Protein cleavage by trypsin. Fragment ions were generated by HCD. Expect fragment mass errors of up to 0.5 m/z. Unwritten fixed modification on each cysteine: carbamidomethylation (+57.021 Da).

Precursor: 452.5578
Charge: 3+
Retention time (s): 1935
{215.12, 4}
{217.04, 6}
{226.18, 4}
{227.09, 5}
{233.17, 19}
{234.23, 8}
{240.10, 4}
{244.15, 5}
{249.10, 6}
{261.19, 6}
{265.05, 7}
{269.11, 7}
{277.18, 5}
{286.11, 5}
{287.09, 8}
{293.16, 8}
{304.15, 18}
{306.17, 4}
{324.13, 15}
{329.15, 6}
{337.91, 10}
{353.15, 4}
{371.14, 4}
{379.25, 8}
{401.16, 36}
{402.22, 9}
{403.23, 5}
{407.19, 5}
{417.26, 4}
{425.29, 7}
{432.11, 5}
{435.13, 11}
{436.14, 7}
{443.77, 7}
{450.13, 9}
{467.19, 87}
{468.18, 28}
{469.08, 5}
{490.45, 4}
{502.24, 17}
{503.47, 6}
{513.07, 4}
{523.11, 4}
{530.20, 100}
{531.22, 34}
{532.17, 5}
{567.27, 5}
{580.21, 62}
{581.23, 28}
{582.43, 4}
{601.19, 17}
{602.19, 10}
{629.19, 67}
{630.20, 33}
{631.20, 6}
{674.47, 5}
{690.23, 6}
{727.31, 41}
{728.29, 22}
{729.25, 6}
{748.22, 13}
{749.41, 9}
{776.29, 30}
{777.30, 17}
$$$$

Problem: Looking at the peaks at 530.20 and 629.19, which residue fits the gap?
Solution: gap=98.99; residue=valine (V); residue mass=99.07

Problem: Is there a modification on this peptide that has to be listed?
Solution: Negative.

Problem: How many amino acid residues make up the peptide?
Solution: The peptide has 10 residues.

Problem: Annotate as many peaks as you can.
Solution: 304.15 (y2), 467.19 (y3), 580.21 (y4), 727.31 (y5), 401.16 (b3), 530.20 (b4), 629.19 (b5), 776.29 (b6), 287.09 (y2-NH3), 450.13 (y3-NH3), 269.11 (b2-NH3), 402.22 (b3 isotope), 468.18 (y3 isotope), 531.22 (b4 isotope), 581.23 (y4 isotope), 630.20 (b5 isotope), 728.29 (y5 isotope), 777.30 (b6 isotope)

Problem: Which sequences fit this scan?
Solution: REDEVFLYER
Match confidence: 0.99

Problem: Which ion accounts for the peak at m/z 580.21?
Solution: Ion y4 is the peak at m/z 580.21: the last 4 residues (LYER), charge 1+.

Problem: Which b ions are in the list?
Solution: b3, b4, b5 and b6.

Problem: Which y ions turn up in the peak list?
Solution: y2, y3, y4 and y5.